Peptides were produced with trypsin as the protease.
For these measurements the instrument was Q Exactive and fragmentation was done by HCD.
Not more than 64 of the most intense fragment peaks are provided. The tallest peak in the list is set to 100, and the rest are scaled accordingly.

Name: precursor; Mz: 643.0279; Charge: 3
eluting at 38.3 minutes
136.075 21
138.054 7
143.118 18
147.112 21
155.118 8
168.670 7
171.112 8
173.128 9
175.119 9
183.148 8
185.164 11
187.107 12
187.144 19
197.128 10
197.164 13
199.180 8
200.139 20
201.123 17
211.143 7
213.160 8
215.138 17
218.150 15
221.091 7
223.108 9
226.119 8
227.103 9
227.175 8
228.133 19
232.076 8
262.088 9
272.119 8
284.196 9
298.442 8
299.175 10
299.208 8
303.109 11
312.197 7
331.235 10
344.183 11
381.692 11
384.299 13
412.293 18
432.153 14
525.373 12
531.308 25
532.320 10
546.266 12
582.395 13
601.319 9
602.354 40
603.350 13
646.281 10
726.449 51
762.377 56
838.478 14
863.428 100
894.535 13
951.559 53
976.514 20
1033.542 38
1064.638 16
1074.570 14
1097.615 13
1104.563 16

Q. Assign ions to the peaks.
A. y1+ +K 147.112, y2+ +A 218.150, y3+ +L 331.235, y5+ +AE 531.308, y6+ +A 602.354, y7+ +C(cam) 762.377, y7++ 381.692, y8+ +T 863.428, y9+ +L 976.514, y10+ +G 1033.542, y11+ +A 1104.563, y12++ +P 601.319, b3+ +KVA 299.208, b4+ +I 412.293, b5+ +I 525.373, b6+ +G 582.395, b8+ +SG 726.449, b10+ +PA 894.535, b11+ +G 951.559, b12+ +L 1064.638, y2-H2O+ 200.139, y2-NH3+ 201.123, b2-NH3+ 211.143, a4+ 384.299, int. VA-CO 143.118, int. VA 171.112, int. LT-CO 187.144, int. LT-H2O 197.128, int. II-CO 199.180, int. LT 215.138, int. GPA 226.119, int. II 227.175, int. C(cam)A 232.076, int. VAI 284.196, int. C(cam)AA 303.109, int. C(cam)AAE 432.153

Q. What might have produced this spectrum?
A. KVAIIGSGPAGLTC(cam)AAELAK
ID confidence: 99%
Other possibilities: -